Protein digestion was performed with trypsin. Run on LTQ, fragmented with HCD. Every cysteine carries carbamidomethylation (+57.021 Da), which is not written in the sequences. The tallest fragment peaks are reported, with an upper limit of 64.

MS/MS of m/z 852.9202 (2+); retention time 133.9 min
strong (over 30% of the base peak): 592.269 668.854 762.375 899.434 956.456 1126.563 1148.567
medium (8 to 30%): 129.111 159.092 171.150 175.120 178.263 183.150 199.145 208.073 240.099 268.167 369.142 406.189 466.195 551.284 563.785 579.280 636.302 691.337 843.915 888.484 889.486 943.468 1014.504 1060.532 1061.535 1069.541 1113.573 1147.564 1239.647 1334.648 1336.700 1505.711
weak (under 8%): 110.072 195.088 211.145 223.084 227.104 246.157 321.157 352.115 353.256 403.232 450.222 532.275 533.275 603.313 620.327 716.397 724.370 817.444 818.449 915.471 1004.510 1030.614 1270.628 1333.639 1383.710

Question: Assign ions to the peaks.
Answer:
y1 175.120
y2 246.157
y3 406.189
y4 592.269
y5 691.337
y6 762.375
y7 899.434
y7++ 450.222
y8 956.456
y9 1069.541
y10 1126.563
y10++ 563.785
y11 1239.647
y11++ 620.327
y12 1336.700
y12++ 668.854
b2 240.099
b3 369.142
b4 466.195
b5 579.280
b6 636.302
b9 943.468
b10 1014.504
b11 1113.573
y13-H2O++ 724.370
b3-NH3 352.115
a5 551.284
a9 915.471
parent-H2O++ 843.915
internal PL-CO 183.150
internal GH 195.088
internal PL 211.145
internal EP 227.104
internal PLG 268.167
immonium H 110.072
immonium W 159.092

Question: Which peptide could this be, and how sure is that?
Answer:
1) (-17.03)-QQEPLGLGHAVWCAR - confident, 99%

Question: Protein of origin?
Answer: UTP--glucose-1-phosphate uridylyltransferase (exoN, Q2K4B9), residues 108 to 122.